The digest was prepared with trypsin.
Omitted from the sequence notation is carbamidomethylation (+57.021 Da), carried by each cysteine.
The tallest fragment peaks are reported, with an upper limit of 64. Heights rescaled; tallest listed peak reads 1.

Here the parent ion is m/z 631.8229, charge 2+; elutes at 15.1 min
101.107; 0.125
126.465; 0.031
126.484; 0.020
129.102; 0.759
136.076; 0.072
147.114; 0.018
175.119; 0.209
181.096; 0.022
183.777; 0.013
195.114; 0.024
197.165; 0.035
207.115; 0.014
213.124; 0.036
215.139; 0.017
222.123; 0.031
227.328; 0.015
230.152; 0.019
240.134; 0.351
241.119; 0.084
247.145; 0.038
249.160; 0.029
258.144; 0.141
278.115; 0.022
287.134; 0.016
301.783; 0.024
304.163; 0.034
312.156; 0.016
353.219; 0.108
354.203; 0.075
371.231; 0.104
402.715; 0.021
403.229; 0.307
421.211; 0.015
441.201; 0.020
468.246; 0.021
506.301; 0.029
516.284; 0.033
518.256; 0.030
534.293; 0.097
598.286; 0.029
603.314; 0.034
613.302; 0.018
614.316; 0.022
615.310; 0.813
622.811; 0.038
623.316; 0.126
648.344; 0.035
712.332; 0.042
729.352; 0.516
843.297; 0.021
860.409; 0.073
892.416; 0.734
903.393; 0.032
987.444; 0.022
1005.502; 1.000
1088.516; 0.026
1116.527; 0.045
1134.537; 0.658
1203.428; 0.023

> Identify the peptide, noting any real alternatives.
KELYNPDVER
Match probability: 99%

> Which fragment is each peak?
- y1, 175.12
- y2, 304.16
- y3, 403.23
- y4, 518.26
- y5, 615.31
- y6, 729.35
- y7, 892.42
- y8, 1005.50
- y9, 1134.54
- b2, 258.14
- b3, 371.23
- b4, 534.29
- b7, 860.41
- b9, 1088.52
- y2-NH3, 287.13
- y5-NH3, 598.29
- y6-NH3, 712.33
- y9-H2O, 1116.53
- b2-H2O, 240.13
- b2-NH3, 241.12
- b3-H2O, 353.22
- b3-NH3, 354.20
- b4-H2O, 516.28
- a1, 101.11
- a2, 230.15
- a4, 506.30
- p-H2O++, 622.81
- p-NH3++, 623.32
- YN internal, 278.12
- PDV internal, 312.16
- PDVE internal, 441.20
- Imm-Y, 136.08

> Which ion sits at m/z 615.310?
The ion y5 gives the peak at m/z 615.310; it corresponds to the last 5 residues (PDVER), charge 1+.

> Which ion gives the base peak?
It is y8 at m/z 1005.502: the last 8 residues (LYNPDVER), charge 1+.